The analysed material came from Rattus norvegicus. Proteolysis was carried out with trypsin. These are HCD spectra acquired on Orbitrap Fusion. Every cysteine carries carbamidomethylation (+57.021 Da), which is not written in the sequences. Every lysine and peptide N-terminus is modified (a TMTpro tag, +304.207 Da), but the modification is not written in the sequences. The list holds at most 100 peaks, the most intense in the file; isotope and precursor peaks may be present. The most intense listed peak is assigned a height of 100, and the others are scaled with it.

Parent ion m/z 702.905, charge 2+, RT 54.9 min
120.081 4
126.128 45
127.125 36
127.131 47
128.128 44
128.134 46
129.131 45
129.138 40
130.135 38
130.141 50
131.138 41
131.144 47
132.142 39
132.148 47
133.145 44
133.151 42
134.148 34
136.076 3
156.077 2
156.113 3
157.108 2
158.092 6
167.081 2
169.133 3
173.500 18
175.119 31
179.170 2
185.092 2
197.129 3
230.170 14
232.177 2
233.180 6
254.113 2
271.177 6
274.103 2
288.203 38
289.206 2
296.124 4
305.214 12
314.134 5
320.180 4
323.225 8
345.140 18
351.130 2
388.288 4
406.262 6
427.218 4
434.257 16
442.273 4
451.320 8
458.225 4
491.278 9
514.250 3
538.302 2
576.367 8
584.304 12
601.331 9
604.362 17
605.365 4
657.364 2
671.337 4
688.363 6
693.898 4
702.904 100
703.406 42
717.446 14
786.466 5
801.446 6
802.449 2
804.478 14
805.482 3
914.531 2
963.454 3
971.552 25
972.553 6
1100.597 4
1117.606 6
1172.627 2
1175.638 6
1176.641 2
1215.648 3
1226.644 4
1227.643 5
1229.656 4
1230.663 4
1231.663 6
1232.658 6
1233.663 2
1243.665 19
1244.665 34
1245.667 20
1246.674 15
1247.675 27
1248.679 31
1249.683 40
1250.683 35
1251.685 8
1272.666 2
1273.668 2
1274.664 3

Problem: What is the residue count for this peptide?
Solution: The peptide has 10 residues.

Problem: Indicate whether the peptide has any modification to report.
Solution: Negative.

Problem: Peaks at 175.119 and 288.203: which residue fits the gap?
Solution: It works out to 113.084, which fits leucine or isoleucine (L/I) (residue mass 113.084).

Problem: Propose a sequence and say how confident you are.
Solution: EGILSPSELR, 99%

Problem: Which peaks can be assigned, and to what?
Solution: [(702.904, "parent 2+"), (130.141, "tag reporter"), (132.148, "tag reporter"), (131.144, "tag reporter"), (127.131, "tag reporter"), (128.134, "tag reporter"), (129.131, "tag reporter"), (126.128, "tag reporter"), (128.128, "tag reporter"), (133.145, "tag reporter"), (133.151, "tag reporter"), (703.406, "parent 2+ isotope"), (131.138, "tag reporter"), (129.138, "tag reporter"), (132.142, "tag reporter"), (288.203, "y2"), (130.135, "tag reporter"), (127.125, "tag reporter"), (134.148, "tag reporter"), (175.119, "y1"), (971.552, "y9"), (604.362, "b3"), (434.257, "b1"), (717.446, "b4"), (804.478, "b5"), (584.304, "y5-NH3"), (305.214, "cleaved tag"), (491.278, "b2"), (601.331, "y5"), (576.367, "a3"), (271.177, "y2-NH3"), (158.092, "y1-NH3"), (688.363, "y6"), (406.262, "a1"), (801.446, "y7"), (1117.606, "b8"), (972.553, "y9 isotope"), (314.134, "internal PSE"), (786.466, "b5-H2O"), (693.898, "parent-H2O 2+"), (296.124, "internal PSE-H2O"), (427.218, "internal PSEL"), (671.337, "y6-NH3"), (605.365, "b3 isotope"), (805.482, "b5 isotope"), (289.206, "y2 isotope"), (157.108, "y1-H2O"), (802.449, "y7 isotope"), (914.531, "y8")]